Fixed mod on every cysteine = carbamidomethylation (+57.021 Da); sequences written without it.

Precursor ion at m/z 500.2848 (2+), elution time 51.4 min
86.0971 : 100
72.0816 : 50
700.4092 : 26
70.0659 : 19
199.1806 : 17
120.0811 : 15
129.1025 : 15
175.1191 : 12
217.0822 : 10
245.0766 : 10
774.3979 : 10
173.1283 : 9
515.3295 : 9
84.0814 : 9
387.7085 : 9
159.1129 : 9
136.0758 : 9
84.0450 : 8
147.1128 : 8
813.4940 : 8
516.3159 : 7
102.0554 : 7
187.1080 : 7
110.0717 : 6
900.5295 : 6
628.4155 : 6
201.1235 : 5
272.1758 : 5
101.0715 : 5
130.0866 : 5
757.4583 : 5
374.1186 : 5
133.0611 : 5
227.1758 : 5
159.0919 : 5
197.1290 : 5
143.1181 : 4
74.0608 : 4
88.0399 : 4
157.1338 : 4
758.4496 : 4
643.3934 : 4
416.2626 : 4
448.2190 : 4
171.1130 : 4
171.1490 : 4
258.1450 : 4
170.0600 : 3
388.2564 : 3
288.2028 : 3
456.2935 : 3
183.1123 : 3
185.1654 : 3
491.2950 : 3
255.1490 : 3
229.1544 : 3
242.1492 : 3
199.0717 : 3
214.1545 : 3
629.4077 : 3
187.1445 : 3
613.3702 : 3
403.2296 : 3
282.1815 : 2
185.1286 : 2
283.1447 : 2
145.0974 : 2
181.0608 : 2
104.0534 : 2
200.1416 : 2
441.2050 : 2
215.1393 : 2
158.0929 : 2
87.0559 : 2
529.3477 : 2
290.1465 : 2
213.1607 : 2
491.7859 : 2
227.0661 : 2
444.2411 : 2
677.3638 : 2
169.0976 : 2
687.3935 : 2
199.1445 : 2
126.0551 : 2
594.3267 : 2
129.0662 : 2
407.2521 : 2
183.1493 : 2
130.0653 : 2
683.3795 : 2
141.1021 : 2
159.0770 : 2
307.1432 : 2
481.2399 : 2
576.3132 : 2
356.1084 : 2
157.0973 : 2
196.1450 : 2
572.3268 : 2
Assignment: WLSPQQIK - 0.90
Mods: none
Calculated mass: 998.5549 Da
Precursor error: +0.1 ppm
Intensity explained: 38%
Backbone bonds with an ion: 6 of 7
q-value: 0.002
From protein: non-specific serine/threonine protein kinase (GL50803_0015514, A8B2R7)
Position in protein: 178-185
Residues whose order the peaks leave open: Q6-I7
Fragment annotation: 86.0971 -> imm. L/I, 700.4092 -> y6, 70.0659 -> imm. P, 129.1025 -> y1-18, 84.0814 -> imm. K-17, 84.0450 -> imm. Q-17, 147.1128 -> y1, 813.4940 -> y7, 516.3159 -> y4, 272.1758 -> a2, 101.0715 -> imm. Q, 130.0866 -> y1-17, 159.0919 -> imm. W, 388.2564 -> y3, 613.3702 -> y5, 407.2521 -> y7^2+, 683.3795 -> y6-17

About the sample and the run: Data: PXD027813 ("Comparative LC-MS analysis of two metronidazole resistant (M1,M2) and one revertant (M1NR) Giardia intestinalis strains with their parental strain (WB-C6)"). The sample was prepared from Giardia lamblia ATCC 50803. Proteins were proteolysed with trypsin. Peptides were fragmented with HCD and the spectra were recorded on Q Exactive Plus.